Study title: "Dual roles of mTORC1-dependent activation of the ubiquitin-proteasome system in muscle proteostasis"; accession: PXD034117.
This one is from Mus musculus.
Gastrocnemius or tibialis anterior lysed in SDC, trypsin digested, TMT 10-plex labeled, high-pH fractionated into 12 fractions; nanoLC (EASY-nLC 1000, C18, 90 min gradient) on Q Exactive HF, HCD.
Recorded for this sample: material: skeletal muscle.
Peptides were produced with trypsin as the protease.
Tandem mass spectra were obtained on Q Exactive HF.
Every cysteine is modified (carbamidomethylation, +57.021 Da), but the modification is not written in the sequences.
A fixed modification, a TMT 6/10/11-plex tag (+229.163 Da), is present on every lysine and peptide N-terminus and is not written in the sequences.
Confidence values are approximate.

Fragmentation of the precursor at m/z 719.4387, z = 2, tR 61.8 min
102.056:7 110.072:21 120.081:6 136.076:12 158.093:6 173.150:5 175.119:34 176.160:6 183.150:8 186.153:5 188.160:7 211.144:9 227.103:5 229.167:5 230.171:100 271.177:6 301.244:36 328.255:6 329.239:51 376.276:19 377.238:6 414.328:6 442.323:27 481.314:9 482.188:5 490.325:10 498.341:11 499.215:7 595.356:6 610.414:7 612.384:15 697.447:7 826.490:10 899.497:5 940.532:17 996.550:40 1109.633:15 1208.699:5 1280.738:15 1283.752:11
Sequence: VLPASENPLLR, 0.99
PTMs: only the fixed ones
Calculated mass: 1436.8554 Da
Precursor error: +5.2 ppm
Matched intensity: 74%
Bonds covered: 8 of 10
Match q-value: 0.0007
Observed mass: 1436.863 Da
Peptide ends: one end was not made by the enzyme
Stretches of unproven order: P8-L10
Fragment matches: 102.056 (E immonium), 158.093 (y1-17), 175.119 (y1), 183.150 (LP-28 internal), 211.144 (LP internal), 230.171 (intact tag), 271.177 (y2-17), 301.244 (a1), 329.239 (b1), 414.328 (a2), 442.323 (b2), 481.314 (y4-17), 498.341 (y4), 499.215 (PASEN internal), 595.356 (y5-17), 610.414 (b4), 612.384 (y5), 697.447 (b5), 826.490 (b6), 899.497 (y8), 940.532 (b7), 996.550 (y9), 1109.633 (y10)